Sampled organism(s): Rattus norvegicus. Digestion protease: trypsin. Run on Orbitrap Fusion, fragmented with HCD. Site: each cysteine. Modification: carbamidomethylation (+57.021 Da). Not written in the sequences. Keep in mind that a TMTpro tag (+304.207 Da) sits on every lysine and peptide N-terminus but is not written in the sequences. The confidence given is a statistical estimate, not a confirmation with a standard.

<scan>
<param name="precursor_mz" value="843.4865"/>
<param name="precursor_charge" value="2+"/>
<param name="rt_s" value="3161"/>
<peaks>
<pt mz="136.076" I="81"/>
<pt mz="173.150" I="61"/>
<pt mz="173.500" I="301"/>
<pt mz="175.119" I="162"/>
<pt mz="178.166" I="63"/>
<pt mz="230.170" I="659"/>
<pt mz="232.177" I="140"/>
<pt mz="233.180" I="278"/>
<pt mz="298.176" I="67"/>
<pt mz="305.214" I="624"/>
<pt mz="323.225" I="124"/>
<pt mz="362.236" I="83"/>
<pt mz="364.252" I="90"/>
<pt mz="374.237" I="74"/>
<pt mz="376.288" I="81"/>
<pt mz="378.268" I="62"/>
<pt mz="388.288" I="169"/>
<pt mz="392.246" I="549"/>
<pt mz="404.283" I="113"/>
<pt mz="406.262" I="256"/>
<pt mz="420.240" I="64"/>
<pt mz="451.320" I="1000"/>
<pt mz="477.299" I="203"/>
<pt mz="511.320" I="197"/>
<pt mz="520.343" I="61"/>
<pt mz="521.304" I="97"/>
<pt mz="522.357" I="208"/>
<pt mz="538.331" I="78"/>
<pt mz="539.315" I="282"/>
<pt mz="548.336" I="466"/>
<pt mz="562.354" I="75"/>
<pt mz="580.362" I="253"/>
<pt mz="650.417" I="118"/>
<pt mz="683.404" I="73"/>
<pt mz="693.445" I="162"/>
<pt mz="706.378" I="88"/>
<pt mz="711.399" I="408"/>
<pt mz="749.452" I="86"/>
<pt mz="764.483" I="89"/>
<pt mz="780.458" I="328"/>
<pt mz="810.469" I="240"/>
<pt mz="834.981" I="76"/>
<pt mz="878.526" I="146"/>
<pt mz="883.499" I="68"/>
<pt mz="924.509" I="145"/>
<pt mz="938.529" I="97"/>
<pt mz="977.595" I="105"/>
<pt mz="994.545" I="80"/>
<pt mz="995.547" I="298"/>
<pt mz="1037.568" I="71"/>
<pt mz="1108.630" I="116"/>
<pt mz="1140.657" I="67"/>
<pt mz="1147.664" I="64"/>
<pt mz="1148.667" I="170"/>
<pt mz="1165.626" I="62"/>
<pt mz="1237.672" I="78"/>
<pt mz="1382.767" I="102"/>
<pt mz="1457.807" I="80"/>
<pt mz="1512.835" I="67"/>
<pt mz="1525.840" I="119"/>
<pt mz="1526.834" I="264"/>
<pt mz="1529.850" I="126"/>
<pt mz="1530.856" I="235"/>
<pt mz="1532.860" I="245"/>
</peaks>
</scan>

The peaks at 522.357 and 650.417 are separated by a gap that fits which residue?
Observed difference: 128.060. Matching residue: glutamine (Q). Residue mass: 128.059.

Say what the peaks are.
y1+	451.320
y2+	522.357
y3+	650.417
y8+	1147.664
b1+	392.246
b2+	539.315
b4+	749.452
b2-H2O+	521.304
a1+	364.252
a2+	511.320
prec-NH3++	834.981
int(PLS)	298.176
intact tag	305.214

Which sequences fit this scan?
SFPLSAEQAK
Estimated confidence: 99%

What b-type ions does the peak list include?
b1, b2 and b4.

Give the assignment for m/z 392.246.
The signal at m/z 392.246 corresponds to b1+, namely the first residue (S), charge 1+.